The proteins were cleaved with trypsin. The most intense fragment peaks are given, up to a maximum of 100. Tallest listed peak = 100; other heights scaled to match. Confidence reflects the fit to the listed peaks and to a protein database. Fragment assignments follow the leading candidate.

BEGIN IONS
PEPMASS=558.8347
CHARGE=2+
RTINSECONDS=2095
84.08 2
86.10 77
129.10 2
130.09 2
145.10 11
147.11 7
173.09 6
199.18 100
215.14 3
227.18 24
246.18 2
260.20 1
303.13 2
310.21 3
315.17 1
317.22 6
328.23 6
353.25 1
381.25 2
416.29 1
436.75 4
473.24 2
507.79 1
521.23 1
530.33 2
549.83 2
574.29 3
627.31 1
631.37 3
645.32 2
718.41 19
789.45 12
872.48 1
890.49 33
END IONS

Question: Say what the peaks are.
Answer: imm. K-NH3 84.08; imm. L/I 86.10; y1-H2O+ 129.10; y1-NH3+ 130.09; int. TA-CO 145.10; y1+ 147.11; int. TA 173.09; a2+ 199.18; int. IT 215.14; b2+ 227.18; y2+ 246.18; int. STN 303.13; b3-H2O+ 310.21; int. TNV 315.17; y3+ 317.22; b3+ 328.23; b4-H2O+ 381.25; y4+ 416.29; y9-H2O++ 436.75; y5+ 530.33; parent-H2O++ 549.83; y6+ 631.37; y7+ 718.41; y8+ 789.45; y9-H2O+ 872.48; y9+ 890.49

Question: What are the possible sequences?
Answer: {"LITASTNVAVK": 0.99}

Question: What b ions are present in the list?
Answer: b2 and b3.

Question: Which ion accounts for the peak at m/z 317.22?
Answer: The peak at m/z 317.22 is assigned to y3+, which represents the last 3 residues (AVK), charge 1+.

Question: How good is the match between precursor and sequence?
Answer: The m/z calculates to 558.8348, so the error is -0.2 ppm.